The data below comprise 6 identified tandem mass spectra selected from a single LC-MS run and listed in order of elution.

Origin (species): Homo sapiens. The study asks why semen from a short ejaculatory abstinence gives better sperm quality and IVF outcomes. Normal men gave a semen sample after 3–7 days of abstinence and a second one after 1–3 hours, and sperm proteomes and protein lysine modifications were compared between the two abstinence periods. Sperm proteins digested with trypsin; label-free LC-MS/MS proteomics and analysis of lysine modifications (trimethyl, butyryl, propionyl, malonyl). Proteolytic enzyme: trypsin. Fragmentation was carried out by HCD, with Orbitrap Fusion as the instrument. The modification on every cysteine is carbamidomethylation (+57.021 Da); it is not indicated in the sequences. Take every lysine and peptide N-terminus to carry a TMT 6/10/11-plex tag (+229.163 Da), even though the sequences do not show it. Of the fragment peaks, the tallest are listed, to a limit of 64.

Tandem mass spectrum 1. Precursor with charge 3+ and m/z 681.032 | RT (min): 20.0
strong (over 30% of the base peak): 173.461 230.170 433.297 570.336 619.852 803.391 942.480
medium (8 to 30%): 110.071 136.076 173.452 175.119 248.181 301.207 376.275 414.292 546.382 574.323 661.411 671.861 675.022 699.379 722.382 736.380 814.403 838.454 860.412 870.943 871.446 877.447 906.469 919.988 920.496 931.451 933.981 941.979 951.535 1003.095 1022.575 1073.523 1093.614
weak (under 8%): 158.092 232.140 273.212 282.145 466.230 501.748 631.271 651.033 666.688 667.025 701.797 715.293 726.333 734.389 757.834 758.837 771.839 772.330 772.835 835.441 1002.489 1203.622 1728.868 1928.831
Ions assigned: 175.119 -> y1 +R, 570.336 -> y6, 699.379 -> y7 +E, 619.852 -> y13(2+), 734.389 -> y16(2+) +GGD, 814.403 -> y17(2+) +C, 870.943 -> y18(2+) +L, 301.207 -> b1 +A, 414.292 -> b2 +L, 574.323 -> b3 +C, 803.391 -> b6 +GGD, 860.412 -> b7 +G, 931.451 -> b8 +A, 1002.489 -> b9 +A, 1073.523 -> b10 +A, 671.861 -> b12(2+) +LR, 736.380 -> b13(2+) +E, 877.447 -> b17(2+), 933.981 -> b18(2+) +L, 158.092 -> y1-NH3, 838.454 -> y8-NH3, 951.535 -> y9-NH3, 1022.575 -> y10-NH3, 1093.614 -> y11-NH3, 273.212 -> a1, 675.022 -> precursor-H2O(3+), 230.170 -> intact tag, 871.446 -> y18(2+)+i
Putative peptide: ALCGGDGAAALREPGAGLR
Posterior probability: 99%
Modifications: only the fixed ones
Share of listed intensity explained: 57%
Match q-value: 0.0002
Protein: Protein FAM98C (FAM98C, Q17RN3)
Position in protein: 96-114
Taxon: Homo sapiens
Stretches of unproven order: G4-D6, L11-R12, P14-G17

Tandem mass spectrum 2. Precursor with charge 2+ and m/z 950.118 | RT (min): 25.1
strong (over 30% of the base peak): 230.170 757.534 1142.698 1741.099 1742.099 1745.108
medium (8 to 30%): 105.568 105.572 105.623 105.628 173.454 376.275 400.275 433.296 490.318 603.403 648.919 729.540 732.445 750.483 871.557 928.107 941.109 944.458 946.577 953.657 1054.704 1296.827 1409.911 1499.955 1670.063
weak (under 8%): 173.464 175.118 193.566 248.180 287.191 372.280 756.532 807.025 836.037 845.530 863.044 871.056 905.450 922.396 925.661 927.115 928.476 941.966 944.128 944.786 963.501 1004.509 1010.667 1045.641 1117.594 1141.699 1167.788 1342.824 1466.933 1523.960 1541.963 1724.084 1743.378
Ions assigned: 376.275 -> y1 +K, 433.296 -> y2 +G, 490.318 -> y3 +G, 603.403 -> y4 +L, 732.445 -> y5 +E, 845.530 -> y6 +L, 946.577 -> y7 +T, 1045.641 -> y8 +V, 1142.698 -> y9 +P, 1499.955 -> y10 +K, 750.483 -> y10(2+), 807.025 -> y11(2+) +I, 287.191 -> b1 +G, 400.275 -> b2 +I, 757.534 -> b3 +K, 953.657 -> b5 +PV, 1054.704 -> b6 +T, 1167.788 -> b7 +L, 1296.827 -> b8 +E, 648.919 -> b8(2+), 1409.911 -> b9 +L, 1466.933 -> b10 +G, 1523.960 -> b11 +G, 372.280 -> a2, 729.540 -> a3, 925.661 -> a5, 941.109 -> precursor-H2O(2+), 230.170 -> intact tag
Putative peptide: GIKPVTLELGGK
Posterior probability: 99%
Modifications: only the fixed ones
Share of listed intensity explained: 53%
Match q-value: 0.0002
Protein: 4-trimethylaminobutyraldehyde dehydrogenase (ALDH9A1, P49189)
Position in protein: 247-258
Taxon: Homo sapiens
Stretches of unproven order: none

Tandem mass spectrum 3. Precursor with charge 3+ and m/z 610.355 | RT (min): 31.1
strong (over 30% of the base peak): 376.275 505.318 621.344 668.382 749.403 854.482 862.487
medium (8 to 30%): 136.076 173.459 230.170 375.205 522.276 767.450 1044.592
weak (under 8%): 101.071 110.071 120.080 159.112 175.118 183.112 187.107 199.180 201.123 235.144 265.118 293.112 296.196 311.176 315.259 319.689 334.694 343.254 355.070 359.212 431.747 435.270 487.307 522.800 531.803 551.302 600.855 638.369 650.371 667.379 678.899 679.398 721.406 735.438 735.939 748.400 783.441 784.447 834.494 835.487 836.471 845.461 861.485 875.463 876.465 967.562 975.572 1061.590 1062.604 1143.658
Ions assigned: 376.275 -> y1 +K, 505.318 -> y2 +E, 668.382 -> y3 +Y, 334.694 -> y3(2+), 767.450 -> y4 +V, 854.482 -> y5 +S, 967.562 -> y6 +I, 359.212 -> b1 +E, 522.276 -> b2 +Y, 621.344 -> b3 +V, 749.403 -> b4 +Q, 862.487 -> b5 +L, 975.572 -> b6 +I, 1062.604 -> b7 +S, 487.307 -> y2-H2O, 650.371 -> y3-H2O, 836.471 -> y5-H2O, 845.461 -> b5-NH3, 1044.592 -> b7-H2O, 1143.658 -> b8-H2O, 721.406 -> a4, 834.494 -> a5, 159.112 -> internal SV-CO, 183.112 -> internal IS-H2O, 187.107 -> internal SV, 201.123 -> internal IS, 265.118 -> internal YE-CO, 293.112 -> internal YE, 101.071 -> imm(Q), 136.076 -> imm(Y), 230.170 -> intact tag
Putative peptide: EYVQLISVYEK
Posterior probability: 99%
Modifications: only the fixed ones
Share of listed intensity explained: 82%
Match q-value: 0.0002
Protein: Olfactomedin-4 (OLFM4, Q6UX06)
Position in protein: 122-132
Taxon: Homo sapiens
Stretches of unproven order: none

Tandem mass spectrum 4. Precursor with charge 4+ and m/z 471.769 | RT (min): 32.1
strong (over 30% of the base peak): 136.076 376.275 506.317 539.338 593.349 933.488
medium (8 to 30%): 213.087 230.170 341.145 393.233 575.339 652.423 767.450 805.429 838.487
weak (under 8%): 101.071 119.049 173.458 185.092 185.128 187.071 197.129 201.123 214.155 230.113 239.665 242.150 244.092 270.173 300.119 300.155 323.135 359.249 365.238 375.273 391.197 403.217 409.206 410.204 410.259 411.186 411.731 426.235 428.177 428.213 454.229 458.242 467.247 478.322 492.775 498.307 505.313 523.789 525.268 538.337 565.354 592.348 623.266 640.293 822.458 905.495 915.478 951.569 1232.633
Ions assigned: 376.275 -> y1 +K, 539.338 -> y2 +Y, 270.173 -> y2(2+), 652.423 -> y3 +L, 767.450 -> y4 +D, 838.487 -> y5 +A, 951.569 -> y6 +L, 393.233 -> b1 +Y, 506.317 -> b2 +I, 593.349 -> b3 +S, 805.429 -> b5 +PD, 933.488 -> b6 +Q, 1232.633 -> b9 +LAD, 359.249 -> y1-NH3, 575.339 -> b3-H2O, 915.478 -> b6-H2O, 365.238 -> a1, 478.322 -> a2, 565.354 -> a3, 905.495 -> a6, 185.092 -> internal SP, 185.128 -> internal LA, 187.071 -> internal AD, 201.123 -> internal IS, 213.087 -> internal PD, 214.155 -> internal QL-CO, 242.150 -> internal QL, 244.092 -> internal DQ, 300.119 -> internal SPD, 300.155 -> internal LAD, 341.145 -> internal PDQ, 428.177 -> internal SPDQ, 428.213 -> internal DQLA, 454.229 -> internal PDQL, 525.268 -> internal PDQLA, 640.293 -> internal PDQLAD, 101.071 -> imm(Q), 136.076 -> imm(Y), 230.170 -> intact tag
Putative peptide: YISPDQLADLYK
Posterior probability: 99%
Modifications: only the fixed ones
Share of listed intensity explained: 89%
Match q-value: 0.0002
Protein: Alpha-enolase (ENO1, P06733)
Position in protein: 270-281
Taxon: Homo sapiens
Stretches of unproven order: P4-D5

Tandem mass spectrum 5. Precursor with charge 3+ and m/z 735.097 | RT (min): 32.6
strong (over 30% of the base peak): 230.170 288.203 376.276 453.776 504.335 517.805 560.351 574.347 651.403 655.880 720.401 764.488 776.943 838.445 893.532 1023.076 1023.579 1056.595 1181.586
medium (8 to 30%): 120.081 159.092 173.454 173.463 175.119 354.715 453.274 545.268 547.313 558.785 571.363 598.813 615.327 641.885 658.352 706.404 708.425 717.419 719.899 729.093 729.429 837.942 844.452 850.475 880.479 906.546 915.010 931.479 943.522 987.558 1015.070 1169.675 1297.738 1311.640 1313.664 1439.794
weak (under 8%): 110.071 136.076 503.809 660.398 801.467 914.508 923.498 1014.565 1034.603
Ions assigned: 376.276 -> y1 +K, 504.335 -> y2 +Q, 651.403 -> y3 +F, 764.488 -> y4 +I, 893.532 -> y5 +E, 1056.595 -> y6 +Y, 1169.675 -> y7 +I, 1297.738 -> y8 +Q, 906.546 -> b4, 453.776 -> b4(2+), 1034.603 -> b5 +Q, 517.805 -> b5(2+), 574.347 -> b6(2+) +I, 655.880 -> b7(2+) +Y, 1439.794 -> b8 +E, 720.401 -> b8(2+), 776.943 -> b9(2+) +I, 850.475 -> b10(2+) +F, 914.508 -> b11(2+) +Q, 729.093 -> precursor-H2O(3+), 120.081 -> imm(F), 136.076 -> imm(Y), 230.170 -> intact tag, 729.429 -> precursor-H2O(3+)+i, 915.010 -> b11(2+)+i
Putative peptide: GFKDQIYEIFQK
Posterior probability: 99%
Modifications: only the fixed ones
Share of listed intensity explained: 54%
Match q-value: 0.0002
Protein: Eukaryotic initiation factor 4A-II (EIF4A2, Q14240)
Position in protein: 192-203
Taxon: Homo sapiens
Stretches of unproven order: G1-D4

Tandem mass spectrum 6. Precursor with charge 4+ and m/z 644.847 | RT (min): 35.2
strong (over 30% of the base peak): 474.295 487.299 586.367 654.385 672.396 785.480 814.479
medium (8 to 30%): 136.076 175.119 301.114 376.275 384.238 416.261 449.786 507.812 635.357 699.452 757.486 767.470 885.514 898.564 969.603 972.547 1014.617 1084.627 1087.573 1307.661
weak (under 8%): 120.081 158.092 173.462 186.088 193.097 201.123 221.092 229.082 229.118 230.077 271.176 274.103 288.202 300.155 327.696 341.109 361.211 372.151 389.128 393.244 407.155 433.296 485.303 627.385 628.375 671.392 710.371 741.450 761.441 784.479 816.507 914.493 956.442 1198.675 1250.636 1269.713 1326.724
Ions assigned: 175.119 -> y1 +R, 288.202 -> y2 +L, 416.261 -> y3 +Q, 487.299 -> y4 +A, 586.367 -> y5 +V, 699.452 -> y6 +L, 814.479 -> y7 +D, 885.514 -> y8 +A, 972.547 -> y9 +S, 1087.573 -> y10 +D, 1250.636 -> y11 +Y, 1307.661 -> y12 +G, 361.211 -> b1 +M, 474.295 -> b2 +L, 672.396 -> b4 +PT, 785.480 -> b5 +I, 898.564 -> b6 +I, 969.603 -> b7 +A, 1084.627 -> b8 +D, 1198.675 -> b9 +N, 1269.713 -> b10 +A, 1326.724 -> b11 +G, 158.092 -> y1-NH3, 271.176 -> y2-NH3, 654.385 -> b4-H2O, 767.470 -> b5-H2O, 757.486 -> a5, 186.088 -> internal NA, 193.097 -> internal GY-CO, 201.123 -> internal DL-CO, 221.092 -> internal GY, 229.118 -> internal DL, 230.077 -> internal DN, 274.103 -> internal DSA, 300.155 -> internal IAD, 301.114 -> internal ADN, 372.151 -> internal ADNA, 389.128 -> internal DSAD, 407.155 -> internal AGYD, 136.076 -> imm(Y)
Putative peptide: MLPTIIADNAGYDSADLVAQLR
Posterior probability: 99%
Modifications: only the fixed ones
Share of listed intensity explained: 84%
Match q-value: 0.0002
Protein: T-complex protein 1 subunit beta (CCT2, P78371)
Position in protein: 445-466
Taxon: Homo sapiens
Stretches of unproven order: P3-T4